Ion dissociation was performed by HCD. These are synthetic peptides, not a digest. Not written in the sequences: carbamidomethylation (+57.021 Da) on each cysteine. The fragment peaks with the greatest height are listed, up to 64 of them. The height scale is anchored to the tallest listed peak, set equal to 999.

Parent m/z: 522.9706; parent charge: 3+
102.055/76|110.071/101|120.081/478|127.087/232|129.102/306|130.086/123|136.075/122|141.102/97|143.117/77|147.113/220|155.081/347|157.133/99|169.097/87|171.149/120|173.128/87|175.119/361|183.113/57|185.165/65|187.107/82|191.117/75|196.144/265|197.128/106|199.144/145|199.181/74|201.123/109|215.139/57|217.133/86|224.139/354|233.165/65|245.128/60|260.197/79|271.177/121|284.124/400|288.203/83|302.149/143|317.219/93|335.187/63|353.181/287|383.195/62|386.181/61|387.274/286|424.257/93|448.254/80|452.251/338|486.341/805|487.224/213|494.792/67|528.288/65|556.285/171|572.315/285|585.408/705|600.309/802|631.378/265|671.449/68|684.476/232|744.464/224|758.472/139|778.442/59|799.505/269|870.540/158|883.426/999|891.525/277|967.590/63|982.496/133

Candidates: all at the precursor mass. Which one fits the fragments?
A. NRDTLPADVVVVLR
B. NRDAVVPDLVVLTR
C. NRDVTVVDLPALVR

A (NRDTLPADVVVVLR). b and y ion matches: 14 for A, 3 for B and 3 for C.

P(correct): 99%
Peak annotations: b8 at 883.426; y4 at 486.341; b5 at 600.309; y5 at 585.408; internal-PAD at 284.124; y1 at 175.119; y3 at 387.274; a5 at 572.315; y7 at 799.505; y6 at 684.476; b4 at 487.224; y8 at 870.540; internal-VV at 199.144; b9 at 982.496; y2-NH3 at 271.177; internal-VV-CO at 171.149; internal-TL-H2O at 197.128; internal-PA-CO at 141.102; internal-PA at 169.097; y2 at 288.203; y9 at 967.590; internal-PADV at 383.195; b3 at 386.181; internal-TL at 215.139